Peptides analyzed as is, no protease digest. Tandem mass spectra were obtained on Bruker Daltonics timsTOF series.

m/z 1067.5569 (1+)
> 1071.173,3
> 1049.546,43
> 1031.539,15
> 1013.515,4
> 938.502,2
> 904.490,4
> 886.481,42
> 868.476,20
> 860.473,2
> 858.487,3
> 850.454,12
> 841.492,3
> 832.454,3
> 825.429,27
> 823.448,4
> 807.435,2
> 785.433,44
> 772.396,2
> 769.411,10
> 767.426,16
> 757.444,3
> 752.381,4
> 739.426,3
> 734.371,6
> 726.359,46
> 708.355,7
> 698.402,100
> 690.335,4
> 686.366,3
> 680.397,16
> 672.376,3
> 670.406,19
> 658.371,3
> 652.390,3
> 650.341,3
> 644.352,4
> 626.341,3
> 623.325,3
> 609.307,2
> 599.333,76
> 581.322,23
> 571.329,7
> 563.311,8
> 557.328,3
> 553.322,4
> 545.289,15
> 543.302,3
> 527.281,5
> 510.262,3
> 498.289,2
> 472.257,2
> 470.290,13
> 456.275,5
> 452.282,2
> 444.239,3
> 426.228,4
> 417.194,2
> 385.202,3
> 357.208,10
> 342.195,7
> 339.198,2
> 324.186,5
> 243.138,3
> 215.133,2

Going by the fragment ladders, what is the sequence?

The precursor m/z of 1067.5569 at charge 1+ translates to a neutral mass of 1066.550 Da.

Take water plus a proton (19.018) as the start and read the y series from the C-terminus:
y(n) 726.359: +707.341 = an unassigned stretch
y(n) 825.429: +99.070 = V
y(n) 938.502: +113.073 = L/I
Step from the last y ion to MH+: 129.05 = E

Here is the b series, read from the N-terminus and starting from a proton (1.007):
b(n) 342.195: +341.188 = an unassigned stretch
b(n) 470.290: +128.095 = K
b(n) 599.333: +129.043 = E
b(n) 698.402: +99.069 = V
b(n) 785.433: +87.031 = S
b(n) 886.481: +101.048 = T
Going from the last b ion to the whole peptide (MH+ minus water): 163.07 = Y

The peptide assignment is EIVKEVSTY, for which the calculated mass is 1066.555 Da. These steps cannot tell L from I.

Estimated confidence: 0.99
Peak annotations: {"a2": 215.133, "internal VKE-H2O": 339.198, "b3": 342.195, "internal VKE": 357.208, "internal EVST": 417.194, "internal KEVS": 444.239, "b4-H2O": 452.282, "internal VKEV": 456.275, "b4": 470.290, "b5-H2O": 581.322, "b5": 599.333, "a6": 670.406, "b6-H2O": 680.397, "b6": 698.402, "y6-H2O": 708.355, "y6": 726.359, "a7": 757.444, "b7-H2O": 767.426, "b7": 785.433, "y7": 825.429, "a8": 858.487, "b8-H2O": 868.476, "b8": 886.481, "y8": 938.502, "parent-H2O": 1049.546}